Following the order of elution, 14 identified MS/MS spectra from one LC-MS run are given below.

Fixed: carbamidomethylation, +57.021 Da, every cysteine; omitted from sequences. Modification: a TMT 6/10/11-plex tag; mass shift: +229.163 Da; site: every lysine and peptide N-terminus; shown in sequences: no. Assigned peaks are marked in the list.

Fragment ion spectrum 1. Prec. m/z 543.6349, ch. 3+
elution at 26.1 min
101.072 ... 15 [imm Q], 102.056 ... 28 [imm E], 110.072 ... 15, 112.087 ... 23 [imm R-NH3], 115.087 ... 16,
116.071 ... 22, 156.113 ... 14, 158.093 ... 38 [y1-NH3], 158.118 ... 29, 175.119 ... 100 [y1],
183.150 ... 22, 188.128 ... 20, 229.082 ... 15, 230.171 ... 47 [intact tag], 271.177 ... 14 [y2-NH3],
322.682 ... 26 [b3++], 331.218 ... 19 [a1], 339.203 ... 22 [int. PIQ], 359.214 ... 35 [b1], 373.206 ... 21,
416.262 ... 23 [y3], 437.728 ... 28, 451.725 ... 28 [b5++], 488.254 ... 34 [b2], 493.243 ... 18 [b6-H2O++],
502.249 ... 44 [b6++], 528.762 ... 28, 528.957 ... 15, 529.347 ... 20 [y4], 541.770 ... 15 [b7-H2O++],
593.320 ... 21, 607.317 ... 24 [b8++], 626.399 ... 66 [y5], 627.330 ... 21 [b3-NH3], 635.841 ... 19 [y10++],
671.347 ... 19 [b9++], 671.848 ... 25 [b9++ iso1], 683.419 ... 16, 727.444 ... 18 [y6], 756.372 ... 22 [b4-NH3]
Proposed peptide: EEREETPIQLR
Confidence in the match: 99%
Modifications: only the fixed ones

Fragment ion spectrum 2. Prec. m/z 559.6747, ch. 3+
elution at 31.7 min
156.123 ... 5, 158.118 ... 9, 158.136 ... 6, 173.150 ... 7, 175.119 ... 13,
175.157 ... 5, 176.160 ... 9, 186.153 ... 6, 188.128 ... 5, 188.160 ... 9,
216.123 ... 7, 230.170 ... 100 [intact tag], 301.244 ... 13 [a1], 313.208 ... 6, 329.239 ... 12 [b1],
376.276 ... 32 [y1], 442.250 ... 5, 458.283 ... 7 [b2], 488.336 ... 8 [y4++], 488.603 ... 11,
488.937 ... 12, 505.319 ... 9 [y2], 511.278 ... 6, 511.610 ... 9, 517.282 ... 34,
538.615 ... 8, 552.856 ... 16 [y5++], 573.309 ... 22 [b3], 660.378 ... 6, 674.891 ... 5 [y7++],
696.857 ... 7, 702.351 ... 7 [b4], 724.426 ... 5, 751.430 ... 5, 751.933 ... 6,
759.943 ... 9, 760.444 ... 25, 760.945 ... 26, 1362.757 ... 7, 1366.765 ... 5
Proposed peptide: VEDELKEK
Confidence in the match: 99%
Modifications: only the fixed ones
Protein's organism: Mus musculus

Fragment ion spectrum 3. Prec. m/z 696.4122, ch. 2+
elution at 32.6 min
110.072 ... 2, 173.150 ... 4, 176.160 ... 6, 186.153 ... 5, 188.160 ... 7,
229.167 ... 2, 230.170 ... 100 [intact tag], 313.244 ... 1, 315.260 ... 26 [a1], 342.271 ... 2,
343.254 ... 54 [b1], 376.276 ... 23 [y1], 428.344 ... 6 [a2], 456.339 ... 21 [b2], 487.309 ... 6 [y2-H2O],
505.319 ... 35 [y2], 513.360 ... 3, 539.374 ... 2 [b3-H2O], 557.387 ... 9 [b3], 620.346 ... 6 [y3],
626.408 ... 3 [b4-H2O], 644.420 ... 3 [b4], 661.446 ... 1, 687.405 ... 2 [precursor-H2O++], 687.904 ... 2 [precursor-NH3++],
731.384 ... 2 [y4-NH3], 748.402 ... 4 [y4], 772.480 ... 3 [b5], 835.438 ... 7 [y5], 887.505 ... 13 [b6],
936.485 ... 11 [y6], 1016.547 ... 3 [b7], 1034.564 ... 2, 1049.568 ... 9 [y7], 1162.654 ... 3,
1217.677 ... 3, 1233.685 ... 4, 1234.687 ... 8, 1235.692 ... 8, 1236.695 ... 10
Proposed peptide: LITSQDEK
Confidence in the match: 99%
Modifications: only the fixed ones
Protein's organism: Mus musculus

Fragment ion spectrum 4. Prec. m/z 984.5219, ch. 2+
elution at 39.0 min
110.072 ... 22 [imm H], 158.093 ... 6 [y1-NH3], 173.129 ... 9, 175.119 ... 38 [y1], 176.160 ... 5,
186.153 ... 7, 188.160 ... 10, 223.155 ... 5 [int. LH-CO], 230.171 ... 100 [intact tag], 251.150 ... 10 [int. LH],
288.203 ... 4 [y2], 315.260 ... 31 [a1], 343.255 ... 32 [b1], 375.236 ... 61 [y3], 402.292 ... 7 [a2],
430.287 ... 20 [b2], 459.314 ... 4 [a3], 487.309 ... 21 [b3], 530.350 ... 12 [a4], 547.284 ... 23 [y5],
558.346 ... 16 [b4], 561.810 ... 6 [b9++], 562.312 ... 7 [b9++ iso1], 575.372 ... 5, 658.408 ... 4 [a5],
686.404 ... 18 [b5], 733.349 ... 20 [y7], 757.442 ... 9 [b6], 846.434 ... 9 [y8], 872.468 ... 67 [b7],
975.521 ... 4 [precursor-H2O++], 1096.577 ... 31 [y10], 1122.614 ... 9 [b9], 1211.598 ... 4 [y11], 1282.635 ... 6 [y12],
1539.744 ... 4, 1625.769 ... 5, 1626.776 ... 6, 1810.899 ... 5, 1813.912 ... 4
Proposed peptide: LSGAQADLHIGEGDSIR
Confidence in the match: 99%
Modifications: only the fixed ones
Protein's organism: Mus musculus

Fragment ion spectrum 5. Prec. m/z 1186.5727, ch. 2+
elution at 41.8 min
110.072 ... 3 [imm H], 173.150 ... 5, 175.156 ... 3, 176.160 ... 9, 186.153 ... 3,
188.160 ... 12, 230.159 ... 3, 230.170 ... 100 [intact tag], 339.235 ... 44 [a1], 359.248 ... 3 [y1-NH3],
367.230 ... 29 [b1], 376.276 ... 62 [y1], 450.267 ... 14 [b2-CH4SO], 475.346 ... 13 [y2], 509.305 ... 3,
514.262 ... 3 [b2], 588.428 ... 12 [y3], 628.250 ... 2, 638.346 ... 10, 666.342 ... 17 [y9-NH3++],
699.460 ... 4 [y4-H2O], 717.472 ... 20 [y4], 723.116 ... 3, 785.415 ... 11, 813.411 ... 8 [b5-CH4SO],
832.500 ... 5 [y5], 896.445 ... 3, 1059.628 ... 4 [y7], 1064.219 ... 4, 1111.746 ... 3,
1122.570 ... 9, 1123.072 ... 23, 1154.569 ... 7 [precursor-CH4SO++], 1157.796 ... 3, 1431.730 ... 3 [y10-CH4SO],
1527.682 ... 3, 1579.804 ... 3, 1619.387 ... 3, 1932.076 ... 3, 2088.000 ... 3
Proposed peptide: HM[Oxidation]SEFM[Oxidation]ECNLDELVK
Confidence in the match: 99%
Modifications: oxidation on M2 and oxidation on M6
Protein's organism: Mus musculus

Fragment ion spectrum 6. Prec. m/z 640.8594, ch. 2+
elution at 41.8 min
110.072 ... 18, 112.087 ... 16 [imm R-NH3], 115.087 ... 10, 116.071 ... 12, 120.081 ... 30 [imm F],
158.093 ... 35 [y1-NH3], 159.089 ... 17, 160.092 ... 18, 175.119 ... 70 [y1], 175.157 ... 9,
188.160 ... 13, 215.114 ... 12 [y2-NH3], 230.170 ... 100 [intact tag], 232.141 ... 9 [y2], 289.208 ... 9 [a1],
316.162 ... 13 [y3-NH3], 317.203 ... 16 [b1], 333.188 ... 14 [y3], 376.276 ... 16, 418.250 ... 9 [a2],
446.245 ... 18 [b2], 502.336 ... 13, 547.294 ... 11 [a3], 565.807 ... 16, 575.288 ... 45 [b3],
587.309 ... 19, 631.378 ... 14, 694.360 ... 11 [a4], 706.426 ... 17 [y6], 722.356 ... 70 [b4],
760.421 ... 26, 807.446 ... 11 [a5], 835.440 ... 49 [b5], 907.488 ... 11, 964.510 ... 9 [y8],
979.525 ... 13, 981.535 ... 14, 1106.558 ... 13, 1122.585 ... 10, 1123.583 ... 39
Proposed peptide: SEEFLITGR
Confidence in the match: 99%
Modifications: only the fixed ones
Protein's organism: Mus musculus

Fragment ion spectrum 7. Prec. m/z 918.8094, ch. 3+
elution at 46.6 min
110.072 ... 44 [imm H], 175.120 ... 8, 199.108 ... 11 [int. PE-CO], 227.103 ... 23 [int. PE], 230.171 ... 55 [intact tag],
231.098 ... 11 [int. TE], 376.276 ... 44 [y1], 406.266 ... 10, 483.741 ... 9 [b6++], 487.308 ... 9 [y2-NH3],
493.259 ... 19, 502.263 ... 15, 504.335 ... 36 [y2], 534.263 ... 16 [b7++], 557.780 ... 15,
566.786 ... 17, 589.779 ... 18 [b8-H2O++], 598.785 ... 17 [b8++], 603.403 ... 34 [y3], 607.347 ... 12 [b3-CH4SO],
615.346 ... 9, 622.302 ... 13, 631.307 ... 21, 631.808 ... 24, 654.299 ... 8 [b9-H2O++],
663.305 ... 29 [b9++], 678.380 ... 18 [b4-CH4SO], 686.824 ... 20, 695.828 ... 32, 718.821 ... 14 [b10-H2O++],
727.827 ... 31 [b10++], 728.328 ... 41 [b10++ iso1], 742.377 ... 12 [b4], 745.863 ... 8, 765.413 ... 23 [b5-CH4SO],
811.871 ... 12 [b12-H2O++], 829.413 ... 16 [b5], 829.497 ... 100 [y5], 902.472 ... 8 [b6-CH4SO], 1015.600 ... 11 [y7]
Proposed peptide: M[Oxidation]FFASHTEEEVSVSVPEVQK
Confidence in the match: 99%
Modifications: oxidation on M1
Protein's organism: Mus musculus

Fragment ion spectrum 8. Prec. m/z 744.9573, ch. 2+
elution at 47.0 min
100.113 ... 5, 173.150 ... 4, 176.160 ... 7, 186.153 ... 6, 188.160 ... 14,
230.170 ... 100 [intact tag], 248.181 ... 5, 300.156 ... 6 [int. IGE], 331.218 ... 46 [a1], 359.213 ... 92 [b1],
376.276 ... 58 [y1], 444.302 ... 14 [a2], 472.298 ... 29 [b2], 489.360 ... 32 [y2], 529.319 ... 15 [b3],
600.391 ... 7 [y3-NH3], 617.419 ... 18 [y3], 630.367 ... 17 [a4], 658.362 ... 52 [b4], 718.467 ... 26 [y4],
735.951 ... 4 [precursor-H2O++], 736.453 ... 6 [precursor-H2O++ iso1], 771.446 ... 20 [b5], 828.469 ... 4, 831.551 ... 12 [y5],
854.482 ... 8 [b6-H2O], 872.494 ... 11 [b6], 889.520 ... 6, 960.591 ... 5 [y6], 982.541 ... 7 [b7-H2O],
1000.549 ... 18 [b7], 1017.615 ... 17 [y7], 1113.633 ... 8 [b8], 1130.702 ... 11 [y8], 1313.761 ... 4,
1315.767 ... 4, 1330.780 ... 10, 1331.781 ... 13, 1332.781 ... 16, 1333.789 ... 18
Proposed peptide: EIGELTQLK
Confidence in the match: 99%
Modifications: only the fixed ones
Protein's organism: Mus musculus

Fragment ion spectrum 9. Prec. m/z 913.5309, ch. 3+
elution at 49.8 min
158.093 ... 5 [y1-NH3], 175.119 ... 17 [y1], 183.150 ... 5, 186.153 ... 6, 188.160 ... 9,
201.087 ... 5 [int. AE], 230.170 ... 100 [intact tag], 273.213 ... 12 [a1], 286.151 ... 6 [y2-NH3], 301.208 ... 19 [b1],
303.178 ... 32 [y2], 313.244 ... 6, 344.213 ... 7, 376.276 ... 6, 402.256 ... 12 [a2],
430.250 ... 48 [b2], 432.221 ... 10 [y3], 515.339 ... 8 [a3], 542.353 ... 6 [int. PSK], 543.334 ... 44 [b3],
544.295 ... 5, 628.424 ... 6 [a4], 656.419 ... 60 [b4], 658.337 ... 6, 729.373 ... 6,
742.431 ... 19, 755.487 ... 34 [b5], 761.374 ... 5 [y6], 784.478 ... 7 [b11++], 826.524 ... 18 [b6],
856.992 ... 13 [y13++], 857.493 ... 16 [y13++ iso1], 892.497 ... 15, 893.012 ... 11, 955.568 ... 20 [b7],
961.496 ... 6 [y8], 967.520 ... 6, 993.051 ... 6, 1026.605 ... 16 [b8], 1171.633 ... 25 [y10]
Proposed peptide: AELLVAEAPSKPITVTVEEQR
Confidence in the match: 99%
Modifications: only the fixed ones
Protein's organism: Mus musculus

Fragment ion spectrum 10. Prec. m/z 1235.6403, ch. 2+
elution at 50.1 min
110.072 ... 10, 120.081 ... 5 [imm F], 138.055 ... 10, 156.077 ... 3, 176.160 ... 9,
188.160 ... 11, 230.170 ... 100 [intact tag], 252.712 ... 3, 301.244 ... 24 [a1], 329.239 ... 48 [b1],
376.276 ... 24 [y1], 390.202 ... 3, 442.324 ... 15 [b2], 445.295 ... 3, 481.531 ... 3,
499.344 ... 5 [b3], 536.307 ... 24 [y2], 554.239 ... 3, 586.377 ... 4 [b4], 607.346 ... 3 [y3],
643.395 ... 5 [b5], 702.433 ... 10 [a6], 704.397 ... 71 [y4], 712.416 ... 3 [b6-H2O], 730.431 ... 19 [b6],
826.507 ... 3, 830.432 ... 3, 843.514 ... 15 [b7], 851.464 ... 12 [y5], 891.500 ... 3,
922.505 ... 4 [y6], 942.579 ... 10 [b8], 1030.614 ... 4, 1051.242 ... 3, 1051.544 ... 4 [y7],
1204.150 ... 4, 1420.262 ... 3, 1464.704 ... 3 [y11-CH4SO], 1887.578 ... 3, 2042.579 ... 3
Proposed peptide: VLGSGSLVSM[Oxidation]QDEAFPACK
Confidence in the match: 99%
Modifications: oxidation on M10
Protein's organism: Mus musculus

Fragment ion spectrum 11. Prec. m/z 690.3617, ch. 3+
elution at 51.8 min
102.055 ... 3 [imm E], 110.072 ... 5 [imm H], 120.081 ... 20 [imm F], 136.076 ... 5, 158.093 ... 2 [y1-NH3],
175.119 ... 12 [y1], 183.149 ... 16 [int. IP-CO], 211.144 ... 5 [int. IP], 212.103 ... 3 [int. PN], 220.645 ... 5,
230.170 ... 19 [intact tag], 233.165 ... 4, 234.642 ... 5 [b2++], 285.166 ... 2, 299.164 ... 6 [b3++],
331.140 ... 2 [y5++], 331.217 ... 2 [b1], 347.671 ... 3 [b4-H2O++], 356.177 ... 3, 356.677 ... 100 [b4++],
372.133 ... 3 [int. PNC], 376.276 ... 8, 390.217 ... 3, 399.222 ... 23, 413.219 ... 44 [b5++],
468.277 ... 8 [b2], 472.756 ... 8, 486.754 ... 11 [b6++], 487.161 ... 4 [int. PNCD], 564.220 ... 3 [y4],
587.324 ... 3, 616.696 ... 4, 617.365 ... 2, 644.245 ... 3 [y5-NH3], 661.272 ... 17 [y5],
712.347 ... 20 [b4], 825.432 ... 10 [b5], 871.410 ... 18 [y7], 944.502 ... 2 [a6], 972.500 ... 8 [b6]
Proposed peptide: THEDLFIIPIPNCDR
Confidence in the match: 99%
Modifications: only the fixed ones
Protein's organism: Mus musculus

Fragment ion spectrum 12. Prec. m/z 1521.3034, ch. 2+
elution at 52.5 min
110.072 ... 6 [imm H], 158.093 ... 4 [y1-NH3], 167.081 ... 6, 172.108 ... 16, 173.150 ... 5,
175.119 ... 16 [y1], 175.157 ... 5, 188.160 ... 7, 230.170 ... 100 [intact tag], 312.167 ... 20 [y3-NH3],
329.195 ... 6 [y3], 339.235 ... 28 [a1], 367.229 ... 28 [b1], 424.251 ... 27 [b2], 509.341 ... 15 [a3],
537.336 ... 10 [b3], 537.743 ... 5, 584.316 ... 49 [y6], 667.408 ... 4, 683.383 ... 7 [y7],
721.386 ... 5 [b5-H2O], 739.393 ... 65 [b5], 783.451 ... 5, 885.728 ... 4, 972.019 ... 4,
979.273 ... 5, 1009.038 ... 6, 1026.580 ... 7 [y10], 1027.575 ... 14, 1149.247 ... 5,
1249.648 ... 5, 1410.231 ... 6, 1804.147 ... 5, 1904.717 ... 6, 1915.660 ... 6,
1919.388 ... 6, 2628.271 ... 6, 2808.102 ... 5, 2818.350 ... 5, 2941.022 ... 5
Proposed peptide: HGLSDPSEITPPIQAQDMIVVPSAPGR
Confidence in the match: 90%
Modifications: only the fixed ones
Protein's organism: Mus musculus

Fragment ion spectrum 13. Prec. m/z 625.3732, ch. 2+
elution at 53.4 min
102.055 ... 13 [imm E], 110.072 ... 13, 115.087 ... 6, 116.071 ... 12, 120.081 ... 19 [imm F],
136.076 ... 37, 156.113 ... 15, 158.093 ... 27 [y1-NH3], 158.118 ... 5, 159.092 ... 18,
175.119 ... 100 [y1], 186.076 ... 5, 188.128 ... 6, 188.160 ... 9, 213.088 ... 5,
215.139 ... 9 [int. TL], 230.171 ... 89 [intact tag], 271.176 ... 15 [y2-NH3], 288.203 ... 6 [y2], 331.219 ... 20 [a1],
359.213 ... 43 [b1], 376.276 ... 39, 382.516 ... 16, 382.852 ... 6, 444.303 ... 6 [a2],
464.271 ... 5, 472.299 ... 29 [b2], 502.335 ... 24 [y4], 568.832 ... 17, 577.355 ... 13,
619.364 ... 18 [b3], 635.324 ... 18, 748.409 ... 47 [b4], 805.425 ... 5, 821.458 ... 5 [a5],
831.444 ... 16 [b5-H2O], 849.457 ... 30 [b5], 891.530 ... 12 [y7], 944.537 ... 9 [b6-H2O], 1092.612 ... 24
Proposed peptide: EIFETLIR
Confidence in the match: 99%
Modifications: only the fixed ones
Protein's organism: Mus musculus

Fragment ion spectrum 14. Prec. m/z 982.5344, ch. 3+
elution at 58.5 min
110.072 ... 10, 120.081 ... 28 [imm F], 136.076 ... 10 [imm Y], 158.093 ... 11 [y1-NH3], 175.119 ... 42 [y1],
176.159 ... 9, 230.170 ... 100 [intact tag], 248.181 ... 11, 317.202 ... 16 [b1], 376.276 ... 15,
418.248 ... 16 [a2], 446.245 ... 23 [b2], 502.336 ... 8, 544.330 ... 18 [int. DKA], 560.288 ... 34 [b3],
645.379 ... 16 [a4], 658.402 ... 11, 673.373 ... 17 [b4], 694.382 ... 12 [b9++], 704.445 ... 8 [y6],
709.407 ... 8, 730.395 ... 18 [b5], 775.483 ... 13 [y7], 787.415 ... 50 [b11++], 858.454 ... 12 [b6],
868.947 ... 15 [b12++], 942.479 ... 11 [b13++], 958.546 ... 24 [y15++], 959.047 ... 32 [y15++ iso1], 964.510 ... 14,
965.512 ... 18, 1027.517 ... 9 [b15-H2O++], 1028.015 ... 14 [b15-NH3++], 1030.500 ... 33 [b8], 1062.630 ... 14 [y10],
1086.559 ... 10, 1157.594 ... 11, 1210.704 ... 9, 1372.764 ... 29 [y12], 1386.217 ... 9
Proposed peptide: SENLGQGDKADYFSTVAAVVFLR
Confidence in the match: 99%
Modifications: only the fixed ones
Protein's organism: Mus musculus

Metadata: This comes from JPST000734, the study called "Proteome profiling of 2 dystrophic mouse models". The sample under study is from Mus musculus. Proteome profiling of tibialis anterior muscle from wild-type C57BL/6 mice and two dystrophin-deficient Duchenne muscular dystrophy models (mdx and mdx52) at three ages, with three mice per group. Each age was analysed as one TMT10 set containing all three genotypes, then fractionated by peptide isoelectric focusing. Recorded for this sample: strain: C57BL/6 background; material: tibialis anterior muscle; health: mixed: healthy and Duchenne muscular dystrophy models; time: 80 weeks of age; multiplexed genotypes: wild type, mdx, mdx52 (3 mice each); fraction: IEF fraction 46. Enzyme: trypsin. Instrument and fragmentation method: Q Exactive, HCD.